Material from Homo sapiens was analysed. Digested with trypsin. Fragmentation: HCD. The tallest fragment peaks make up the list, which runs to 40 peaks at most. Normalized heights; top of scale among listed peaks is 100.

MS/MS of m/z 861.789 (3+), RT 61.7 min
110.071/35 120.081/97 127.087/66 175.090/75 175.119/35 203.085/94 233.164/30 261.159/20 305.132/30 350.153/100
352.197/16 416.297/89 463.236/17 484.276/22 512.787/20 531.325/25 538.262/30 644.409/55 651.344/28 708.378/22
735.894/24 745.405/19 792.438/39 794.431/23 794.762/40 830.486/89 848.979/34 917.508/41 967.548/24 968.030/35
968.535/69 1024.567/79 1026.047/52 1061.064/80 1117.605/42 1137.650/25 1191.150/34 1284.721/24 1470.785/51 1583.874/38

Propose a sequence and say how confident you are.
AMFLADTHLLGEFLGHWLDKLR 0.99

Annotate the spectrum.
ion	m/z
imm H	110.071
imm F	120.081
a2	175.090
y1	175.119
b2	203.085
int. FL-CO	233.164
int. FL	261.159
b3	350.153
int. THL	352.197
y3	416.297
b4	463.236
y7^2	484.276
y8^2	512.787
y4	531.325
y5	644.409
y12^2	735.894
y19^3	745.405
y13^2	792.438
y20^3	794.431
y20^3 isotope	794.762
y6	830.486
y14^2	848.979
y15^2	917.508
y7	967.548
y16^2	968.030
y16^2 isotope	968.535
y8	1024.567
y18^2	1061.064
y19^2	1117.605
y9	1137.650
y20^2	1191.150
y10	1284.721
y12	1470.785
y13	1583.874